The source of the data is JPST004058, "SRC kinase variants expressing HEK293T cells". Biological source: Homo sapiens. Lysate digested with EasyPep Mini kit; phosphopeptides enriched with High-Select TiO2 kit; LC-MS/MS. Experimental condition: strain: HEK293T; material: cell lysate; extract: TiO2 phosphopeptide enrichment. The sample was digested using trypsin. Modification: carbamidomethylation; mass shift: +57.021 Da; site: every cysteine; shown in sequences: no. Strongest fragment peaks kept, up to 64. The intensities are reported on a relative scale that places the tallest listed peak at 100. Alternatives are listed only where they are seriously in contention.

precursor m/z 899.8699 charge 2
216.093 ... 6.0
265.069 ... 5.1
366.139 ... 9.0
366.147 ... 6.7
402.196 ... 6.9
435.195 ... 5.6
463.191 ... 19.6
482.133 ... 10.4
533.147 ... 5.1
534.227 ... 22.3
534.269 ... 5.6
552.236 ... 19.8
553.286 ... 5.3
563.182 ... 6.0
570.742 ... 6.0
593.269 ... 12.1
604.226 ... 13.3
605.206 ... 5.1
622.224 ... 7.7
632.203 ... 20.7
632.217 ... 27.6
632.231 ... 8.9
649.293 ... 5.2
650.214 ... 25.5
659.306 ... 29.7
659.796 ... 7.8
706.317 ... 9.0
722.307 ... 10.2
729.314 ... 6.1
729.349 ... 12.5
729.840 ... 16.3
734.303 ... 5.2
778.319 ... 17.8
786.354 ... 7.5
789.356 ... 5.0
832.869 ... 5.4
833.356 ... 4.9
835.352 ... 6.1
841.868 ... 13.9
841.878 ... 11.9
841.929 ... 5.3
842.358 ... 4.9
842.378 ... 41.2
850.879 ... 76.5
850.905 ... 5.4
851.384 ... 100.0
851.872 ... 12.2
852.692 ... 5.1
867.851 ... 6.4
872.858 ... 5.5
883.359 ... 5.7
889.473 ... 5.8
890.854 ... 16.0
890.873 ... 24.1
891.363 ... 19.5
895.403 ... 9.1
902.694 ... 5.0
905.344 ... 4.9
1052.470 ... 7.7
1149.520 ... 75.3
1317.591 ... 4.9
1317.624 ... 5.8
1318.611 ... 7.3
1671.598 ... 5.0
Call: ENAS(+79.97)PAPGTTAEEAMSR [almost certain]
Modifications: phosphorylation on S4; Monoisotopic mass: 1797.7241 Da; Share of listed intensity explained: 57%; Protein: Large proline-rich protein BAG6 (BAG6, P46379); Organism: Homo sapiens
Identified fragments: 482.133 b4+, 552.236 b6-H3PO4+, 593.269 y5+, 622.224 a6+, 632.203 b6-H2O+, 649.293 b7-H3PO4+, 650.214 b6+, 659.306 y13++, 706.317 b8-H3PO4+, 722.307 y6+, 729.349 y15-H3PO4++, 734.303 y14-NH3++, 778.319 y15++, 786.354 y16-H3PO4++, 835.352 y16++, 850.879 prec-H3PO4++, 851.384 prec-H3PO4++ 13C, 890.873 prec-H2O++, 891.363 prec-NH3++, 905.344 b9+, 1052.470 y10+, 1149.520 y11+, 1317.624 y13+